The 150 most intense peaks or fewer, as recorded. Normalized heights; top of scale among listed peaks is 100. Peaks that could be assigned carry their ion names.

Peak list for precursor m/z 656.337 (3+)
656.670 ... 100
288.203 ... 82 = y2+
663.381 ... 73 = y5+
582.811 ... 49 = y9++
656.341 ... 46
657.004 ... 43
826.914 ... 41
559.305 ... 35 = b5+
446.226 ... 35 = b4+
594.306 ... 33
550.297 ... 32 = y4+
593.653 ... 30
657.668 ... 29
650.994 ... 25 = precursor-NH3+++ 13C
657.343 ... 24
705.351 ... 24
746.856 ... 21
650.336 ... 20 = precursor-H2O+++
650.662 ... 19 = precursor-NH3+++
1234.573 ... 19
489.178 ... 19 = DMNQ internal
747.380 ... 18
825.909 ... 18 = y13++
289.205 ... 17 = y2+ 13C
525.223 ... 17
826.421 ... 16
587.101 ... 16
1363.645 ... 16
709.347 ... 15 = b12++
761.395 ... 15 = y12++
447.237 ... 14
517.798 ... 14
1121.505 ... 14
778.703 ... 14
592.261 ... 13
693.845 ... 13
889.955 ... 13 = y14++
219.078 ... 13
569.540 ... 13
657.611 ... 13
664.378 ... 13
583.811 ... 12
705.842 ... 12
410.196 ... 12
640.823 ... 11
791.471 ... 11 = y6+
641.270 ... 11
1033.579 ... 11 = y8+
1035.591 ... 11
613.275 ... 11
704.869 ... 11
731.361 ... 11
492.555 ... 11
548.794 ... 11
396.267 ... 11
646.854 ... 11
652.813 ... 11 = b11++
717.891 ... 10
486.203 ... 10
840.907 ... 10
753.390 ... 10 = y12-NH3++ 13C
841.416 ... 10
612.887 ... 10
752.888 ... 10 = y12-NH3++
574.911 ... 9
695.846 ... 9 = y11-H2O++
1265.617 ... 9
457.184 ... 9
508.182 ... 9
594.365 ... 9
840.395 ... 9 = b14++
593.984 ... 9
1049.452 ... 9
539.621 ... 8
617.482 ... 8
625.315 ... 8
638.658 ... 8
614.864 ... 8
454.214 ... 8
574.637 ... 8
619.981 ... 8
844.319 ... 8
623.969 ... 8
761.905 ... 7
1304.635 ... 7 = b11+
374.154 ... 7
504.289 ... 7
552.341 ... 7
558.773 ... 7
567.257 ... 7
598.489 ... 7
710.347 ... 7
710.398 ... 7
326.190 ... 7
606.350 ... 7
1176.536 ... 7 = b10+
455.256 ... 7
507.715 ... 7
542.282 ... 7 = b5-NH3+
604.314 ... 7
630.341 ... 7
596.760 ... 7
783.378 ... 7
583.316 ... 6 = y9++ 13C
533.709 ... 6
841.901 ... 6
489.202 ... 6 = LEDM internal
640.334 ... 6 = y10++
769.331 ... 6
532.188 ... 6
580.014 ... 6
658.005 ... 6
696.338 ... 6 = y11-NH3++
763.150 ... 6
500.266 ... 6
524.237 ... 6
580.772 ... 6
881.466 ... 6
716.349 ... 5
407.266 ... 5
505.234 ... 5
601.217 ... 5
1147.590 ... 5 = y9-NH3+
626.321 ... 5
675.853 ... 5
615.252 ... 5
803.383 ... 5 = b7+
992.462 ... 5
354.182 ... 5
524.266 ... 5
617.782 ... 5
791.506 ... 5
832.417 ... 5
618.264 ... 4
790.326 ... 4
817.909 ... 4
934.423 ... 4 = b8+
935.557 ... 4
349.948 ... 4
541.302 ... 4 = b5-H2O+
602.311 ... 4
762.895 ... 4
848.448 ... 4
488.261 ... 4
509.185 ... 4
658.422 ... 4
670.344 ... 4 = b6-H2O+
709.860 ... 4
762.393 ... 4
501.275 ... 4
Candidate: STKELEDMNQKLFDLR (prob. 0.99)
Modified residues: none
Molecular formula: C84H139N23O29S
Share of listed intensity explained: 32%
Residues the ladder does not order: S1-T2, N9-Q10, F13-D14, L15-R16

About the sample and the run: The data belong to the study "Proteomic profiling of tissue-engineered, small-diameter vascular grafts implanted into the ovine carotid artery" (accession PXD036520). The sample derives from Ovis aries. Proteolysis was carried out with trypsin. Recorded on timsTOF Pro.